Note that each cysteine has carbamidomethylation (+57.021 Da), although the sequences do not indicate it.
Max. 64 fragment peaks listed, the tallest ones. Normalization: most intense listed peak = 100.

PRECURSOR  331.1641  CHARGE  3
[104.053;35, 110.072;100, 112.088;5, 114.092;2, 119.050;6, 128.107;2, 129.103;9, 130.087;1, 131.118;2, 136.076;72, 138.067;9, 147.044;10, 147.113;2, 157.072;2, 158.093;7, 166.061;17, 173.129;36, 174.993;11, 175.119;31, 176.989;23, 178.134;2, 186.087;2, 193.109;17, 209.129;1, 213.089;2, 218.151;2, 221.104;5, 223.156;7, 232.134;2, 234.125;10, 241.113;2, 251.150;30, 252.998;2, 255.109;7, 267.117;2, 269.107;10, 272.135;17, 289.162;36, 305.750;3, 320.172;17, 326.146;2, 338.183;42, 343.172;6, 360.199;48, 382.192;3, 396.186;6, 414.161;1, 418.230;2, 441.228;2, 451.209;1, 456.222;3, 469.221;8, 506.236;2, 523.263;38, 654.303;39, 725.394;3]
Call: SLHMYANR
Assignment confidence: confident
Precursor error: -0.1 ppm; Intensity explained: 79%; Bond coverage: 6 of 7; Protein match: Apolipoprotein B-100 (APOB, P04114); Protein positions: 1203-1210
Peaks accounted for:
104.053,M immonium
110.072,H immonium
112.088,R-17 immonium
136.076,Y immonium
158.093,y1-17
173.129,a2
175.119,y1
186.087,AN internal
223.156,LH-28 internal
241.113,HM-28 internal
251.150,LH internal
269.107,HM internal
272.135,y2-17
289.162,y2
320.172,b3-18
338.183,b3
343.172,y3-17
360.199,y3
382.192,LHM internal
396.186,y6^2+
441.228,a4
451.209,b4-18
469.221,b4
506.236,y4-17
523.263,y4
654.303,y5

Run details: The specimen is from Homo sapiens. Sample conditions: material: HDL from plasma; clinical group: hemodialysis, non-diabetic. Peptides were produced with trypsin as the protease. Acquired on Q Exactive.